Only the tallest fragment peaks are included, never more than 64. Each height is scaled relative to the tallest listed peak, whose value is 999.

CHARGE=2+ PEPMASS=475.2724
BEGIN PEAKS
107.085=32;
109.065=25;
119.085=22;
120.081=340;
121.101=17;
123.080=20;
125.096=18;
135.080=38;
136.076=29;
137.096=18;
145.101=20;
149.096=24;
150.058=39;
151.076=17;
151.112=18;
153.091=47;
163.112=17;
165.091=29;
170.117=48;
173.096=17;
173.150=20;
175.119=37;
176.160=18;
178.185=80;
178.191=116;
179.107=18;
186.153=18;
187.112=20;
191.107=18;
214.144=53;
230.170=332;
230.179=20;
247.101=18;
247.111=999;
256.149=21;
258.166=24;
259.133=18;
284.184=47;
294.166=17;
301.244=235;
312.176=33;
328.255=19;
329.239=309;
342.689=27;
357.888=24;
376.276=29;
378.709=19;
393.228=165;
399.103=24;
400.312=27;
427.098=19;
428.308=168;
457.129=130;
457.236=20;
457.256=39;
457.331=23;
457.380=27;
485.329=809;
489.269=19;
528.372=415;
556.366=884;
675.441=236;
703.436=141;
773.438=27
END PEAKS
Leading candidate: [TMT6plex]-VVGAFPM (0.95)
Modified residues: a TMT 6/10/11-plex tag on the N-terminus
Chemical formula: C42[13C]4H73N8[15N]O10S
Theoretical neutral mass: 948.5306 Da
Mass error: -0.3 ppm
Explained intensity: 75%
Backbone bonds with an ion: 6 of 6
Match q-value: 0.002
Neutral mass: 948.530 Da
Specificity: one end was not made by the enzyme
Assignments:
m/z 120.081: immonium F
m/z 150.058: y1
m/z 230.170: intact tag
m/z 247.111: y2
m/z 301.244: a1
m/z 329.239: b1
m/z 400.312: a2
m/z 428.308: b2
m/z 457.331: a3
m/z 485.329: b3
m/z 528.372: a4
m/z 556.366: b4
m/z 675.441: a5
m/z 703.436: b5

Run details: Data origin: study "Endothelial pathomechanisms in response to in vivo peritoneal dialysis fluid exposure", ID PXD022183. Source species: Homo sapiens. Proteins were digested with trypsin. Acquired on Q Exactive with HCD.